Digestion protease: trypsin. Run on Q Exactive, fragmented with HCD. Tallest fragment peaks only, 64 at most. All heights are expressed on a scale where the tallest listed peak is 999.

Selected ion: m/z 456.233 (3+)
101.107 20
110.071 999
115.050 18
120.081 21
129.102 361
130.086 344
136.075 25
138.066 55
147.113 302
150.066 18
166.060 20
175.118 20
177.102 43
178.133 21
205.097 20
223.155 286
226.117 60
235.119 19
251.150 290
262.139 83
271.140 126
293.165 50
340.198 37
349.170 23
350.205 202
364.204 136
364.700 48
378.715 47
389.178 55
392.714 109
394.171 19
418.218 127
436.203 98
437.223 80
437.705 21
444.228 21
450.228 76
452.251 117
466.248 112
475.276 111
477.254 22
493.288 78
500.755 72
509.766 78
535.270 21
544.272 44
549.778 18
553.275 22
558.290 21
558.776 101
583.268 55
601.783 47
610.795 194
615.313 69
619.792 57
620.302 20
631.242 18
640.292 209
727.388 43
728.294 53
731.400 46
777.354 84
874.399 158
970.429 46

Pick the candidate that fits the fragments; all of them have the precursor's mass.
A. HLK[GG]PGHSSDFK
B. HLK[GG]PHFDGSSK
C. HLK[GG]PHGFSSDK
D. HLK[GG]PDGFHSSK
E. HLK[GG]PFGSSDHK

HLK[GG]PHGFSSDK, choice C.

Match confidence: very high
Fragment matches:
ion	m/z
K immonium	101.11
H immonium	110.07
F immonium	120.08
y1-H2O	129.10
y1-NH3	130.09
y1	147.11
internal-GF-CO	177.10
internal-GF	205.10
a2	223.16
internal-PH	235.12
b2	251.15
y2	262.14
internal-K[GG]P	340.20
y3	349.17
b5²⁺	364.20
y7²⁺	389.18
b6²⁺	392.71
y4	436.20
y8²⁺	437.71
precursor-H2O³⁺	450.23
b7²⁺	466.25
b3-H2O	475.28
internal-K[GG]PH	477.25
b3	493.29
b8-H2O²⁺	500.76
b8²⁺	509.77
b9-H2O²⁺	544.27
y9-H2O²⁺	549.78
b9²⁺	553.28
y9²⁺	558.78
y5	583.27
b10-H2O²⁺	601.78
b10²⁺	610.80
y10²⁺	615.31
y6	640.29
b5	727.39
y7	777.35
y8	874.40